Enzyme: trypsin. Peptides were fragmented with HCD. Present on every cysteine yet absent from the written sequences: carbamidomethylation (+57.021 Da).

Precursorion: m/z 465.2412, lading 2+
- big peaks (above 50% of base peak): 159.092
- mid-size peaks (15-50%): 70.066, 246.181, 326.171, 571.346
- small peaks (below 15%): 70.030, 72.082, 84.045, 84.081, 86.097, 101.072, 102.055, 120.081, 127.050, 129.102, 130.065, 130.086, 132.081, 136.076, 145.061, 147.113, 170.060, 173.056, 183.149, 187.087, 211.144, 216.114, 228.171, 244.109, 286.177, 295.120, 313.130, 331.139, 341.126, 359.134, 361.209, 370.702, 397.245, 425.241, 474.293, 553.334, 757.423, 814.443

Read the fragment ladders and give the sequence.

From precursor m/z 465.2412 and charge 2+, the neutral mass comes to 928.468 Da.

y ladder from the C-terminus, baseline water + proton = 19.018:
y1 147.113: +128.095 = K
y2 246.181: +99.068 = V
y3 361.209: +115.028 = D
y4 474.293: +113.084 = L/I
y5 571.346: +97.053 = P
y6 757.423: +186.077 = W
y7 814.443: +57.020 = G
Interval from the last y ion to the full peptide (MH+): 115.03 = possibly D

Stepping through the b ions from the N-terminus, beginning from a proton (1.007):
b2 173.056: +172.049 = a gap, perhaps D + G
b3 359.134: +186.078 = W

So far the sequence reads (115.03 Da)GWPLDVK, with masses in place of the unread parts. Leu and Ile weigh the same, so both are written L.

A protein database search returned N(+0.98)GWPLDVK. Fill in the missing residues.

The gap of 115.03 is N(+0.98), calculated 115.027.
The peptide's calculated mass is 928.465 Da.

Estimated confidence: 0.99
Matched peaks:
imm(P) 70.07
imm(V) 72.08
imm(K-17) 84.08
imm(L/I) 86.10
y1-18 129.10
y1-17 130.09
a2 145.06
y1 147.11
imm(W) 159.09
b2 173.06
internal PL-28 183.15
internal PL 211.14
internal GW-28 216.11
y2-18 228.17
internal GW 244.11
y2 246.18
y5^2 286.18
internal PLD 326.17
a3 331.14
b3-18 341.13
b3 359.13
y3 361.21
y6-17^2 370.70
internal PLDV 425.24
y4 474.29
y5-18 553.33
y5 571.35
y6 757.42
y7 814.44